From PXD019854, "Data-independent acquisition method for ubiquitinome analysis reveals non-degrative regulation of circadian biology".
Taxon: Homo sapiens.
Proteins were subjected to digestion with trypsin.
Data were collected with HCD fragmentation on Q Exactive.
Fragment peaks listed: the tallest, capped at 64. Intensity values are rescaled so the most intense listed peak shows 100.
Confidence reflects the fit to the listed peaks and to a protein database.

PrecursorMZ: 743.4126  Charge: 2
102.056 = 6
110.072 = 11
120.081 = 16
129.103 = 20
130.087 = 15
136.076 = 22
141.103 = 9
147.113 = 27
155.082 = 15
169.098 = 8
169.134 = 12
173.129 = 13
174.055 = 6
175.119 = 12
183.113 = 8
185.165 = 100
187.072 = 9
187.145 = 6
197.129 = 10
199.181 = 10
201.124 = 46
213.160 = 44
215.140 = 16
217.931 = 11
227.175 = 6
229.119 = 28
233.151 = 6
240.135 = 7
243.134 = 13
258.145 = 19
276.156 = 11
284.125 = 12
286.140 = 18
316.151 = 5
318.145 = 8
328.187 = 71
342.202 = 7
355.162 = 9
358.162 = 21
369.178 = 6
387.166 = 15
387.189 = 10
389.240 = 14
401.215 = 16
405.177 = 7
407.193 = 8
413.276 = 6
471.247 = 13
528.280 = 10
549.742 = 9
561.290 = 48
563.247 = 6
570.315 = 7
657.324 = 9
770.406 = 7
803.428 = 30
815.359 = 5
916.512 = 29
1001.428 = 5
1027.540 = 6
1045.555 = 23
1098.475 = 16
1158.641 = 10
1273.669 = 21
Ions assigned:
147.11 → y1 +K
276.16 → y2 +E
389.24 → y3 +I
561.29 → y5 +GD
803.43 → y6 +K(+114.04)
916.51 → y7 +L
1045.56 → y8 +E
1158.64 → y9 +L
1273.67 → y10 +D
213.16 → b2 +VL
328.19 → b3 +D
570.32 → b5 +LE
129.10 → y1-H2O
130.09 → y1-NH3
258.15 → y2-H2O
1027.54 → y8-H2O
185.17 → a2
201.12 → LD-CO internal
215.14 → LE-CO internal
229.12 → LD internal
243.13 → LE internal
286.14 → GDI internal
342.20 → LDL internal
358.16 → DLE internal
471.25 → LDLE internal
528.28 → LK(+114.04)GD internal
102.06 → immonium E
Top candidate: VLDLELK(+114.04)GDIEK
ID confidence: high, 99%
Mods: a diglycine remnant of ubiquitin on K7
Intensity explained: 65%
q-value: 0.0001
Species: Homo sapiens
Residues the ladder does not order: V1-L2, G8-D9